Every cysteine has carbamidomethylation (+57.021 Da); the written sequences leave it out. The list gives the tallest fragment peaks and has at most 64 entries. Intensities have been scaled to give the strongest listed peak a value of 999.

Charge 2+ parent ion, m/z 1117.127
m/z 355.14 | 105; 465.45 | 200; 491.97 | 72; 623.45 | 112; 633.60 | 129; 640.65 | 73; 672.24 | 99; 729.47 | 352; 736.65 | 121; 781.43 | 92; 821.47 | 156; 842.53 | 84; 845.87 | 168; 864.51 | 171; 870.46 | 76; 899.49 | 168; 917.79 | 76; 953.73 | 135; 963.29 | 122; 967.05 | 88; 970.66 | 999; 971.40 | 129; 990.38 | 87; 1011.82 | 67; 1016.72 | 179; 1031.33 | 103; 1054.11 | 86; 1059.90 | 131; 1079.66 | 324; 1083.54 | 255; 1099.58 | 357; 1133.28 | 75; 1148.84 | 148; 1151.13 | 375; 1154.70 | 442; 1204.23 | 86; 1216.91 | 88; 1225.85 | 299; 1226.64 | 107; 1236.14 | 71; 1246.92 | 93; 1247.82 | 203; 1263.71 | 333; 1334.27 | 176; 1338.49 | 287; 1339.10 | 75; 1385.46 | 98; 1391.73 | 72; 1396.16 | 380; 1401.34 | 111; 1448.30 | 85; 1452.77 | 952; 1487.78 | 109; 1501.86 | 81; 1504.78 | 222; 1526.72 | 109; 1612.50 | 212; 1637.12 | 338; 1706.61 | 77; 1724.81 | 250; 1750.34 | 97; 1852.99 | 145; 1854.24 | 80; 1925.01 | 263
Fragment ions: 970.66: y9, 1452.77: y15, 1154.70: y11, 1396.16: y14, 729.47: y6, 1637.12: y17, 1263.71: b15, 1079.66: b13, 1225.85: y12, 1083.54: y10, 1724.81: b20, 1504.78: b18, 899.49: y8, 821.47: b10-NH3, 1852.99: b21, 1487.78: b18-NH3, 672.24: y5, 781.43: b9, 842.53: y7, 640.65: a8, 1391.73: b17
Best hit: GIAGNALAIGGLAAIAGLGYQAYK
Est. probability: 0.99
Other contenders: none
Matched intensity: 52%
Bond coverage: 13 of 23
Organism: Rhizobium leguminosarum
Order not shown by the fragments: G1-L7, A8-I9, G11-L12, A22-K24

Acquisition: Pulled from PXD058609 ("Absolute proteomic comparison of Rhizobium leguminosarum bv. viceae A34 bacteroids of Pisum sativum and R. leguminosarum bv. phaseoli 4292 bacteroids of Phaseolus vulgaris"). Recorded for this sample: material: root nodule bacteroids. Digestion: trypsin. Fragment spectra were generated by CID and measured on LTQ Orbitrap. Fragment masses are of low resolution, good to about 0.5 m/z.